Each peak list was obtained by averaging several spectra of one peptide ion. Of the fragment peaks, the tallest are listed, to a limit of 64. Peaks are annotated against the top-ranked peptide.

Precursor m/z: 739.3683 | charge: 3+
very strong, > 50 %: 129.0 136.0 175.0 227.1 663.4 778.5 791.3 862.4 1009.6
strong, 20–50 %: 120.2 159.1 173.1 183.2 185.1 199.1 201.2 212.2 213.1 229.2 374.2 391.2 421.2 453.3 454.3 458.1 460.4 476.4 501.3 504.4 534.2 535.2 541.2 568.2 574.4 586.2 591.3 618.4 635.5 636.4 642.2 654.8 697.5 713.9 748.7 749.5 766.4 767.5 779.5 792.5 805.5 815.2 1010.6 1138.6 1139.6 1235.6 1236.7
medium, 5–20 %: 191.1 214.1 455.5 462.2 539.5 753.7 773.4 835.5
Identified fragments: y1 +R 175.0 | y3 +MD 421.2 | y4 +I 534.2 | y5 +E 663.4 | y6 +Q 791.3 | y7 +A 862.4 | y8 +F 1009.6 | y9 +E 1138.6 | y10 +P 1235.6 | y10^2+ 618.4 | b2 +N(deam)P 213.1 | b5 +GLA 454.3 | b6 +S 541.2 | b7-H2O 636.4 | a2 185.1 | F immonium 120.2 | y6 iso1 792.5 | y8 iso1 1010.6 | y9 iso1 1139.6 | y10 iso1 1236.7
Proposed sequence: N(deam)PGLASLLVDPEFAQEIMDR
Probability: 99%
Runners-up: nothing close
Chemical formula: C97H154N24O33S
Monoisotopic mass: 2215.0831 Da
Intensity explained: 38%
Residues the ladder does not order: N1-P2, G3-A5, L7-D10, M18-D19

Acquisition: Sample from Zea mays. Method used for fragmentation: HCD. Fragment m/z values are accurate only to about 0.5.